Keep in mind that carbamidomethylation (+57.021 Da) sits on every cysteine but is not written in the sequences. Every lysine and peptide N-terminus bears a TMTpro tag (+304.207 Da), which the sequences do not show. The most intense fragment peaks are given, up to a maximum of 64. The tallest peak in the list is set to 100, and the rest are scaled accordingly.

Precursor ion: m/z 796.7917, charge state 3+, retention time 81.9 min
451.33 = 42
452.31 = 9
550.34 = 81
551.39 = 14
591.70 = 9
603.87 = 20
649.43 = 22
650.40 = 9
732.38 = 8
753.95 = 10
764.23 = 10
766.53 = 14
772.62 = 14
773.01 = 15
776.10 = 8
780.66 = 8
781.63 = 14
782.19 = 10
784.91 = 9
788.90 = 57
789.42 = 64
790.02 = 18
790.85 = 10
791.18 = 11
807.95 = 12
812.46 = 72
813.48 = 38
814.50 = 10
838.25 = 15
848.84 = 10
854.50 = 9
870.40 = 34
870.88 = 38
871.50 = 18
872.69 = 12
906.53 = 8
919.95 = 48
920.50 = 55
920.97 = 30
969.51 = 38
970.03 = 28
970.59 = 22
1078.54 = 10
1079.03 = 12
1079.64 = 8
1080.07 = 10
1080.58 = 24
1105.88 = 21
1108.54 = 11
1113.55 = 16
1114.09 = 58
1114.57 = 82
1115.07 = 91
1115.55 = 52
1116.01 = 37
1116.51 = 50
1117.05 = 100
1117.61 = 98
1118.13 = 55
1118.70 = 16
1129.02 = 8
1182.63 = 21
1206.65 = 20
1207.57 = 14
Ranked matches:
  YVRPICLPGTDYVVK (90%)
Modifications: only the fixed ones
Chemical formula: C98[13C]14H180N22[15N]4O28S
Monoisotopic mass: 2387.3532 Da
Matched intensity: 32%
Bond coverage: 6 of 14
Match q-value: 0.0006
Source protein: Probable threonine protease PRSS50 (PRSS50, A0A5F7ZGK0)
Protein positions: 468-482
Species: Macaca mulatta
Residues the ladder does not order: Y1-P4, I5-L7, P8-D11
Matched peaks:
451.33 = 42 [y1]
452.31 = 9 [y1 M+1]
550.34 = 81 [y2]
551.39 = 14 [y2 M+1]
591.70 = 9 [y8++]
603.87 = 20 [b7++]
649.43 = 22 [y3]
650.40 = 9 [y3 M+1]
732.38 = 8 [n/a]
753.95 = 10 [n/a]
764.23 = 10 [n/a]
766.53 = 14 [n/a]
772.62 = 14 [n/a]
773.01 = 15 [n/a]
776.10 = 8 [n/a]
780.66 = 8 [n/a]
781.63 = 14 [n/a]
782.19 = 10 [n/a]
784.91 = 9 [y11++]
788.90 = 57 [n/a]
789.42 = 64 [b11++]
790.02 = 18 [n/a]
790.85 = 10 [n/a]
791.18 = 11 [n/a]
807.95 = 12 [n/a]
812.46 = 72 [y4]
813.48 = 38 [y4 M+1]
814.50 = 10 [n/a]
838.25 = 15 [n/a]
848.84 = 10 [n/a]
854.50 = 9 [n/a]
870.40 = 34 [n/a]
870.88 = 38 [b12++]
871.50 = 18 [n/a]
872.69 = 12 [n/a]
906.53 = 8 [n/a]
919.95 = 48 [b13++]
920.50 = 55 [n/a]
920.97 = 30 [n/a]
969.51 = 38 [b14++]
970.03 = 28 [n/a]
970.59 = 22 [n/a]
1078.54 = 10 [n/a]
1079.03 = 12 [n/a]
1079.64 = 8 [n/a]
1080.07 = 10 [n/a]
1080.58 = 24 [n/a]
1105.88 = 21 [n/a]
1108.54 = 11 [n/a]
1113.55 = 16 [n/a]
1114.09 = 58 [n/a]
1114.57 = 82 [n/a]
1115.07 = 91 [n/a]
1115.55 = 52 [n/a]
1116.01 = 37 [n/a]
1116.51 = 50 [n/a]
1117.05 = 100 [n/a]
1117.61 = 98 [n/a]
1118.13 = 55 [n/a]
1118.70 = 16 [n/a]
1129.02 = 8 [n/a]
1182.63 = 21 [y8]
1206.65 = 20 [b7]
1207.57 = 14 [b7 M+1]

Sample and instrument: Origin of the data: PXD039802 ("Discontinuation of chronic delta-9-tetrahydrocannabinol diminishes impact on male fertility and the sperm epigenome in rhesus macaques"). Species of origin: Macaca mulatta. Protease for the digest: trypsin. Acquired on Orbitrap Fusion. Fragments were measured at unit resolution, so match them within 0.5 m/z.